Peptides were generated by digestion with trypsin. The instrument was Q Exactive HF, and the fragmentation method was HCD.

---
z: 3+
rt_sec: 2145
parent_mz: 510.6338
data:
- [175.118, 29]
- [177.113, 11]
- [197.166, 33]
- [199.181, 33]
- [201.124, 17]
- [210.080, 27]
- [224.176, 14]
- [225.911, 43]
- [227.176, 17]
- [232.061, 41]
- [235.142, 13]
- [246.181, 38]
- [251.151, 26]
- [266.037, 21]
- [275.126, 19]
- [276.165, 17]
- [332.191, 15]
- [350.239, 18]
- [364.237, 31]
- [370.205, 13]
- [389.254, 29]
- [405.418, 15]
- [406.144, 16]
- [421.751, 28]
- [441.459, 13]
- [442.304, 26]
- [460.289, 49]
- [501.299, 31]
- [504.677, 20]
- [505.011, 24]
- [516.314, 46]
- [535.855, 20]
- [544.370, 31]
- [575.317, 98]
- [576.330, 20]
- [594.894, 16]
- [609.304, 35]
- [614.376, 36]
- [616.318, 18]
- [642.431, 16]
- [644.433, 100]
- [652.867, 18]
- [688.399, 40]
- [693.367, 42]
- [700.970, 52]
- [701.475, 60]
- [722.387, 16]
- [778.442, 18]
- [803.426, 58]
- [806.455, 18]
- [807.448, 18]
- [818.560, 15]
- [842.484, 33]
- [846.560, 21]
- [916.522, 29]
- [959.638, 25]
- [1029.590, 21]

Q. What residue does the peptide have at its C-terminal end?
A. Residue: arginine (R).

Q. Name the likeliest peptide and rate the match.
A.
1. IIHHLIDLDALTR: 99%

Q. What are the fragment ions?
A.
175.118,y1
199.181,a2
227.176,b2
251.151,b4++
276.165,y2
364.237,b3
389.254,y3
421.751,b7++
460.289,y4
501.299,b4
575.317,y5
614.376,b5
688.399,y6
803.426,y7
842.484,b7
916.522,y8
1029.590,y9
Further peaks fit a co-eluting peptide: SVAHALNILNFSNK, charge 3, m/z 509.95; its peaks: y5 609.304, b7 693.367, y6 722.387, b8 806.455